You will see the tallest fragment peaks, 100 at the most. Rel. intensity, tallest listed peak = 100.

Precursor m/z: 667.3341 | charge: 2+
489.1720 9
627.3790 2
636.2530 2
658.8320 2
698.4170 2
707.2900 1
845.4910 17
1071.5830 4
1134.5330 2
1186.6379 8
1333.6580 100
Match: AKAKLDAFPEDE (90%)
Modifications: none
Formula: C59H92N14O21
Calculated monoisotopic mass: 1332.6561 Da
Mass error: -1.9 ppm
Explained intensity: 88%
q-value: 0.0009
Source protein: mRNA cap guanine-N(7) methyltransferase (tag-72, Q9XVS1)
Taxon: Caenorhabditis elegans
Neutral mass: 1332.654 Da
Stretches of unproven order: A1-K2, A3-D6, P9-E10, D11-E12
Annotation: 636.2530 y(5)+, 707.2900 y(6)+, 1134.5330 y(10)+, 627.3790 b(6)+, 698.4170 b(7)+, 845.4910 b(8)+, 1071.5830 b(10)+, 1333.6580 precursor+

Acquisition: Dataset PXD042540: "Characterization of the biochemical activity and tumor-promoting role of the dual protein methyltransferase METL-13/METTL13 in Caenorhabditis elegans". Sampled organism(s): Caenorhabditis elegans. Digested with Glu-C.